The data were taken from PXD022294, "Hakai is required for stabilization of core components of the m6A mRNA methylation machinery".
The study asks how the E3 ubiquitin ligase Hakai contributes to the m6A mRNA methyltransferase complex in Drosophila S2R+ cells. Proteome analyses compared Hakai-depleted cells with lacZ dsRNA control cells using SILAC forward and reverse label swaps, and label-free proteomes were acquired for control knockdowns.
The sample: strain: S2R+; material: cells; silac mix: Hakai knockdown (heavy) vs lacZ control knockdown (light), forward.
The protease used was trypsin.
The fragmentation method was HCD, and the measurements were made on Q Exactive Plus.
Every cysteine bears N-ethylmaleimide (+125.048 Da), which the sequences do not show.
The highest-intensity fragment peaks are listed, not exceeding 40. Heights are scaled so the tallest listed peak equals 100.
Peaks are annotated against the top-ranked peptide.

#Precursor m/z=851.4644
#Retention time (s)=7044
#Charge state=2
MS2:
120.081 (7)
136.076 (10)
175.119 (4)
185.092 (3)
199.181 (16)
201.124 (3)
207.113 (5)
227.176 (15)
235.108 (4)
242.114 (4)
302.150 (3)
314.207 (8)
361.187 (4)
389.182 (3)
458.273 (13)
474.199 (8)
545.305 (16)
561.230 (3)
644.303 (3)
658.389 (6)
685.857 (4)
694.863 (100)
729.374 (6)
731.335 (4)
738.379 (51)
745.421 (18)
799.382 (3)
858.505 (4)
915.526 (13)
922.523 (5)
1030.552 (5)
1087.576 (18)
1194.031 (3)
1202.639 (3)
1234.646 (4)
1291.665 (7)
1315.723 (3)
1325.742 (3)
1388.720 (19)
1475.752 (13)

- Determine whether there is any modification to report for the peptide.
  None.

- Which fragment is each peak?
  175.119 is y1 +R | 458.273 is y4 +PSV | 545.305 is y5 +S | 658.389 is y6 +I | 745.421 is y7 +S | 858.505 is y8 +L | 915.526 is y9 +G | 1030.552 is y10 +D | 1087.576 is y11 +G | 1234.646 is y12 +F | 1291.665 is y13 +G | 1388.720 is y14 +P | 694.863 is y14²⁺ | 1475.752 is y15 +S | 738.379 is y15²⁺ | 227.176 is b2 +II | 314.207 is b3 +S | 685.857 is y14-H2O²⁺ | 729.374 is y15-H2O²⁺ | 199.181 is a2 | 185.092 is internal SP | 201.124 is internal IS | 242.114 is internal SPG | 302.150 is internal PGF | 389.182 is internal SPGF | 474.199 is internal PGFGD | 120.081 is imm. F

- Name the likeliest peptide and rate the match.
  IISPGFGDGLSISPSVR
Confidence: 0.99
Close rivals: none in contention

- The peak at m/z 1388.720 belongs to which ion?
  You are looking at y14 at m/z 1388.720, which corresponds to the last 14 residues (PGFGDGLSISPSVR), charge 1+.

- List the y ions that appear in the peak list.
  y1, y4, y5, y6, y7, y8, y9, y10, y11, y12, y13, y14 and y15.

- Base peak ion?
  Peak at m/z 694.863, assigned y14²⁺: the last 14 residues (PGFGDGLSISPSVR), charge 2+.